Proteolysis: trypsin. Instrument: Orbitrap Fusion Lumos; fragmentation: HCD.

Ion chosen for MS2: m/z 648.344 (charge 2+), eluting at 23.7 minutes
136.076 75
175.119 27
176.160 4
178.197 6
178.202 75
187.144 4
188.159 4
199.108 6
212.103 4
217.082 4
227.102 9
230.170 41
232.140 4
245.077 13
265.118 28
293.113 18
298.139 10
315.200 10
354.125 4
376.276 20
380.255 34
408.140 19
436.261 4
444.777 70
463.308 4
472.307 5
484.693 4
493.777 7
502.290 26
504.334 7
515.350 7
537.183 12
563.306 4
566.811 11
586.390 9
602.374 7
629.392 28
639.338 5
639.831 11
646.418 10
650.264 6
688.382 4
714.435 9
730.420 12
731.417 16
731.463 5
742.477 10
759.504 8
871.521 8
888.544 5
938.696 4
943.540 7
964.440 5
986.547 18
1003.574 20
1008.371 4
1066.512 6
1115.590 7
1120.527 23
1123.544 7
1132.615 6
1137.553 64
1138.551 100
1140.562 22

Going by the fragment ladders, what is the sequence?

The neutral mass is 1294.673 Da for the 2+ precursor at m/z 648.344.

From the C-terminus, the y series, with water plus one proton (19.018) as its origin:
y1 175.119: +156.101 = R
y3 646.418: +471.299 = a gap consistent with K(+229.16) + N
y4 759.504: +113.086 = L/I
y5 888.544: +129.040 = E
y6 1003.574: +115.030 = D
y7 1132.615: +129.041 = E
End of the y ladder to MH+: 163.07 = Y

b series read N-terminus first; origin at a proton (1.007):
b2 293.113: +292.106 = a gap consistent with E + Y
b3 408.140: +115.027 = D
b4 537.183: +129.043 = E
b5 650.264: +113.081 = L/I
Step from the last b ion to MH+ less water: 627.41 = a stretch of undetermined residues

These singly charged ions give only part of the sequence: YEDEL(471.299 Da)R. Each L may be isoleucine.

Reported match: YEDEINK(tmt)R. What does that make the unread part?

471.299: NK(tmt), 471.301 by calculation
The whole peptide comes to 1294.672 Da, against 1294.673 measured.

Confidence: very high
Interpreted peaks: 136.08 -> imm. Y; 175.12 -> y1; 217.08 -> int(ED-28); 230.17 -> intact tag; 245.08 -> int(ED); 265.12 -> a2; 293.11 -> b2; 380.26 -> y4(2+); 408.14 -> b3; 436.26 -> y5-17(2+); 444.78 -> y5(2+); 472.31 -> int(NK(tmt)); 493.78 -> y6-17(2+); 502.29 -> y6(2+); 515.35 -> y2-17; 537.18 -> b4; 566.81 -> y7(2+); 629.39 -> y3-17; 639.34 -> prec-18(2+); 639.83 -> prec-17(2+); 646.42 -> y3; 650.26 -> b5; 714.44 -> int(EINK(tmt)); 742.48 -> y4-17; 759.50 -> y4; 871.52 -> y5-17; 888.54 -> y5; 986.55 -> y6-17; 1003.57 -> y6; 1115.59 -> y7-17; 1132.62 -> y7